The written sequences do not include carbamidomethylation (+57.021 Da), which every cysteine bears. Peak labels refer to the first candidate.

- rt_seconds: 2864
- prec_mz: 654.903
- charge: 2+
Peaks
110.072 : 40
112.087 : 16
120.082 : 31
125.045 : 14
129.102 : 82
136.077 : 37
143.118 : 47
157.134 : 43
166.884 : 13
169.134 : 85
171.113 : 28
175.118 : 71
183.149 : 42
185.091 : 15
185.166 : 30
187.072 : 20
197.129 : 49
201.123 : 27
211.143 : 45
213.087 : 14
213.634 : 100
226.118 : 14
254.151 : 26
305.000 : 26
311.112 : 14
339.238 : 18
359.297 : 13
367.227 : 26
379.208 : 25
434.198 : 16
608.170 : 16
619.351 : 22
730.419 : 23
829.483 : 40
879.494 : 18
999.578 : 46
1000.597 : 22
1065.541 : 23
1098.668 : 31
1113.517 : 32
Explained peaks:
ion	m/z
R-NH3 immonium	112.087
y1	175.118
a2	183.149
b2	211.143
a4	339.238
b4	367.227
y7	730.419
y8	829.483
y10	999.578
y11	1098.668
Possible identities:
* LPVGIVANGVLTR (0.99)
Modified residues: none
Formula: C59H105N17O16
Monoisotopic mass: 1307.7925 Da
Intensity explained: 27%
Cleavages seen: 6 of 12
Organism: Mycobacterium tuberculosis
Neutral mass: 1307.791 Da

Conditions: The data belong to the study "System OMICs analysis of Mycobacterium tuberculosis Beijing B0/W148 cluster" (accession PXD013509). Sample: Mycobacterium tuberculosis. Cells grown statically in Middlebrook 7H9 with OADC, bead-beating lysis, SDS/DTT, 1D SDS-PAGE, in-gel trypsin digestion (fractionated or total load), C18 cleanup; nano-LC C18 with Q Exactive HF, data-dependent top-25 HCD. The sample: material: cells; medium: Middlebrook 7H9 with OADC; extract: whole-cell lysate, in-gel trypsin digest. Proteins were cut into peptides with trypsin.